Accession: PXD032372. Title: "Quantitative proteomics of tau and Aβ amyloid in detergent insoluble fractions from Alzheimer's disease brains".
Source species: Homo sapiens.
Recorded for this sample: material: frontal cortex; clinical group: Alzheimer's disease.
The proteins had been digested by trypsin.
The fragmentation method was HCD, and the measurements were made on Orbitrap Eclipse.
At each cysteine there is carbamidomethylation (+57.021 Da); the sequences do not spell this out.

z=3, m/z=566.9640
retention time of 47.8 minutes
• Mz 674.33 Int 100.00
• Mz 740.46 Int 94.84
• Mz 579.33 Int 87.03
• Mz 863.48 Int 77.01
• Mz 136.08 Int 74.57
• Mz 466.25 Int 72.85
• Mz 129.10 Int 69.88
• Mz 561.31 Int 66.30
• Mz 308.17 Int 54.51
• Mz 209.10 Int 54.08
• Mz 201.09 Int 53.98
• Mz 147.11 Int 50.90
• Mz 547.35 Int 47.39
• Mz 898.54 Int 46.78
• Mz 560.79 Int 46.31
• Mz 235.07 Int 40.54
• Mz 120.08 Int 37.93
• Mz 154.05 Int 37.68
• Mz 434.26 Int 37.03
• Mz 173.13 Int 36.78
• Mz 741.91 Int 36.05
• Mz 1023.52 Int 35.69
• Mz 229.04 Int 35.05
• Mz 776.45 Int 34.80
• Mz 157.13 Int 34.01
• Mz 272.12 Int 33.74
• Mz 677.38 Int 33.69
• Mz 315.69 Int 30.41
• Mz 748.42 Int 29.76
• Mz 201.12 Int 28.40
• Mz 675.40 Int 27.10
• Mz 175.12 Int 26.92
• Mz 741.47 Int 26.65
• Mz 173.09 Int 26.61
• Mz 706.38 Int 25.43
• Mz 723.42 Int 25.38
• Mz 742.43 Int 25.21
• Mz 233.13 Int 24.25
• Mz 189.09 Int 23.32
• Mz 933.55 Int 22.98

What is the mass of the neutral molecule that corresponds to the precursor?
1697.870 Da [(m/z − 1.00728) × 3].

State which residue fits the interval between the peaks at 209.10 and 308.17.
The gap amounts to 99.07; the matching residue is valine (V) at residue mass 99.07.

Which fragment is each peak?
- 147.11: y1 +K
- 434.26: y4 +SSL
- 547.35: y5 +I
- 675.40: y6 +Q
- 776.45: y7 +T
- 863.48: y8 +S
- 1023.52: y9 +C
- 560.79: y10 2+ +P
- 209.10: b2 +AH
- 308.17: b3 +V
- 579.33: b6 +IGT
- 129.10: y1-H2O

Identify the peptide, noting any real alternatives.
AHVIGTPCSTQISSLK (almost certain, 99%)

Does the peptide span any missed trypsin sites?
Count: 0.

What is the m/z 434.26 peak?
The signal at m/z 434.26 is annotated y4: the last 4 residues (SSLK), charge 1+.

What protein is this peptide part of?
Oligodendrocyte-myelin glycoprotein (OMG, P23515), residues 247 to 262.

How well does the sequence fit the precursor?
m/z calculated: 566.9663. Resulting error: -4.0 ppm.